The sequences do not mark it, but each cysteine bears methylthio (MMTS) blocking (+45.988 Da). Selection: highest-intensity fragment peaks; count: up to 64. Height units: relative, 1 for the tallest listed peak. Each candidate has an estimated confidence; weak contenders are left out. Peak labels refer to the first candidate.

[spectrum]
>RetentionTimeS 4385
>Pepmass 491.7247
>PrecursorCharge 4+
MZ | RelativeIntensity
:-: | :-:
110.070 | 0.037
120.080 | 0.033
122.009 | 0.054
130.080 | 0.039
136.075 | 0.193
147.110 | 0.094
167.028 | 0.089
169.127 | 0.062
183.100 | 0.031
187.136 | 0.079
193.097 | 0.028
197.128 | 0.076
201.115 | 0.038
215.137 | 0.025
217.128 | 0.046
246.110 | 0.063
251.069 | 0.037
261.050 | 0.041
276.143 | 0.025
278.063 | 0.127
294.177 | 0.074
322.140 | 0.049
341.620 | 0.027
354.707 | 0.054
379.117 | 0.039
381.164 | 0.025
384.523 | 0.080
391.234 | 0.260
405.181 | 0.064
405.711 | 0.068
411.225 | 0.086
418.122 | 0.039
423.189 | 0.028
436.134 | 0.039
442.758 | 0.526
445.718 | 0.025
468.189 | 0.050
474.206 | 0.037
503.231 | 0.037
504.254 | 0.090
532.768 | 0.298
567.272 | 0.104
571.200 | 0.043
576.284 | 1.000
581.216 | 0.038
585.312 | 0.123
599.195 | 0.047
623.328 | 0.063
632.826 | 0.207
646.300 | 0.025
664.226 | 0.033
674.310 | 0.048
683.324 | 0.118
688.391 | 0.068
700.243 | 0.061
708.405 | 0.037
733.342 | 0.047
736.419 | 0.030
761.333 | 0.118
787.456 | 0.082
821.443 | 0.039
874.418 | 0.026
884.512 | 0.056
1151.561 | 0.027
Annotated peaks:
  110.070 Imm-H
  120.080 Imm-F
  122.009 a1+
  136.075 Imm-Y
  147.110 y1+
  278.063 b2+
  294.177 y2+
  322.140 TGY internal
  384.523 y11+++
  391.234 y3+
  411.225 y7++
  418.122 b4-H2O+
  423.189 TGYT internal
  436.134 b4+
  504.254 y9++
  532.768 y10++
  567.272 y11-H2O++
  571.200 a5+
  576.284 y11++
  585.312 y5+
  599.195 b5+
  632.826 y12++
  700.243 b6+
  821.443 y7+
  1151.561 y11+
Hits:
* CQTGYTLSGGEHVGHPFK (99%)
Modifications: only the fixed ones | Calculated mass: 1962.8717 Da | Matched intensity: 57% | Protein match: Sushi domain-containing protein (HPBE_LOCUS13571, A0A183FY74) | Protein positions: 116-133 | Species: Heligmosomoides polygyrus | Peptide ends: one end was not made by the enzyme

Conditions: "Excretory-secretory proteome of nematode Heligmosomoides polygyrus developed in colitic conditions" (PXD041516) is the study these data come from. Organism of origin: Heligmosomoides polygyrus bakeri. The study compares the excretory-secretory proteins of Heligmosomoides polygyrus bakeri fourth-stage larvae, males and females, that developed in mice with dextran sulphate sodium-induced colitis or in untreated control mice. Larvae were collected six days after infection, cultured by sex, and their secreted proteins identified by LC-MS/MS. The sample was digested using trypsin. Acquisition was done on LTQ Orbitrap Elite.